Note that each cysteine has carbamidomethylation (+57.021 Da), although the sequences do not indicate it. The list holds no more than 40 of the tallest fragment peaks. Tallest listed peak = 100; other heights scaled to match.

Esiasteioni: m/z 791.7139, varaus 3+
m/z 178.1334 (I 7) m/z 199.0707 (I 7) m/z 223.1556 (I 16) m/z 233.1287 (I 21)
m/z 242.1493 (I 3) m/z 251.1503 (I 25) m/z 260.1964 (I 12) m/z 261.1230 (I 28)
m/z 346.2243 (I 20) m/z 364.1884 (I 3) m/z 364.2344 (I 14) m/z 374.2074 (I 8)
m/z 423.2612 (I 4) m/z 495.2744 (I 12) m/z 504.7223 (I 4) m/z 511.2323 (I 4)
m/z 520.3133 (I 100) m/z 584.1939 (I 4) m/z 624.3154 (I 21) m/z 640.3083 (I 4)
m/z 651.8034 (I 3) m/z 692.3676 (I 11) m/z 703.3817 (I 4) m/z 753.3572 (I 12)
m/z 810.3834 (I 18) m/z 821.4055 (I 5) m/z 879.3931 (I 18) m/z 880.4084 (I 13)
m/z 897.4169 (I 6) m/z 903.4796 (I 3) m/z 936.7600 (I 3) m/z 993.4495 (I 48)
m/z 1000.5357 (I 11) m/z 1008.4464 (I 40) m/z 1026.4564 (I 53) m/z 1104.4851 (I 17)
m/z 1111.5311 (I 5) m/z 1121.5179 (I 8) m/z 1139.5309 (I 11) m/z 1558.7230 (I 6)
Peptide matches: {"HIIMEEGSEILQGDEGDPYLK": "very strong, 99%"}
PTMs: none; Precursor mass error: -0.3 ppm; Bond coverage: 16 of 20; Neutral mass: 2372.120 Da
Interpreted peaks: a2 at 223.16; PY-CO internal at 233.13; LQ internal at 242.15; b2 at 251.15; y2 at 260.20; PY internal at 261.12; b3-H2O at 346.22; b3 at 364.23; PYL internal at 374.21; y3 at 423.26; b4 at 495.27; b9-H2O^2 at 504.72; y4 at 520.31; b5 at 624.32; y6 at 692.37; b6 at 753.36; b7 at 810.38; y7 at 821.41; b8-H2O at 879.39; b8 at 897.42; y9 at 993.45; b9-H2O at 1008.45; b9 at 1026.46; y10-NH3 at 1104.49; y10 at 1121.52; b10 at 1139.53

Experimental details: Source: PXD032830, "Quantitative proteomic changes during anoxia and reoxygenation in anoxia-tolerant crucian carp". Experimental condition: organism: Carassius carassius. The proteins were cleaved with trypsin. Mass spectrometer used: Q Exactive.